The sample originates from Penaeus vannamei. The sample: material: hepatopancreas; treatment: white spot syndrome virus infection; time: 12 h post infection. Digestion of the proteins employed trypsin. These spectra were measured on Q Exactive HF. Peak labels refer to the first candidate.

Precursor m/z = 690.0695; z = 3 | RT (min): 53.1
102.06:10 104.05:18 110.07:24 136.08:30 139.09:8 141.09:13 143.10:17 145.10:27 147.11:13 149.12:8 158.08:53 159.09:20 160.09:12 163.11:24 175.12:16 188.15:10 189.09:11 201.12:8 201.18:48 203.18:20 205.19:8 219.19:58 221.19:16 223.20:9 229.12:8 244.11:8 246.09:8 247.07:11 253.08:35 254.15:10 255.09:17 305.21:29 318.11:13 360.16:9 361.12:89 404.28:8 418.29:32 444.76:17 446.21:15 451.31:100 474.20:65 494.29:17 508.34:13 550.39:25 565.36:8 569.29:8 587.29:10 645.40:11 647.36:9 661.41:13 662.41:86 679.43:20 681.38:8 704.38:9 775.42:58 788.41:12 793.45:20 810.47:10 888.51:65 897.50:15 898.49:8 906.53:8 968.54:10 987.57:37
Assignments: 451.31 y1+ +K[iTRAQ8plex], 550.39 y2+ +V, 679.43 y3+ +E, 810.47 y4+ +M, 897.50 y5+ +S, 968.54 y6+ +A, 418.29 b1+ +[iTRAQ8plex]-I, 647.36 b3+ +ND, 704.38 b4+ +G, 775.42 b5+ +A, 888.51 b6+ +L, 987.57 b7+ +V, 661.41 y3-H2O+, 360.16 internal-MEV, 102.06 immonium E, 104.05 immonium M
Putative peptide: [iTRAQ8plex]-INDGALVLASMEVK[iTRAQ8plex], 0.99
Modifications: an iTRAQ 8-plex tag on the N-terminus and an iTRAQ 8-plex tag on K14
Elemental formula: C77[13C]14H158N22[15N]2O27S
Calculated monoisotopic mass: 2067.1859 Da
Precursor error: +0.4 ppm
Matched intensity: 31%
Backbone bonds with an ion: 12 of 13
Protein: Protein DIS3 homolog (C7M84_000774, A0A3R7PXU6)
Species: Penaeus vannamei
Neutral mass: 2067.187 Da
Residues the ladder does not order: N2-D3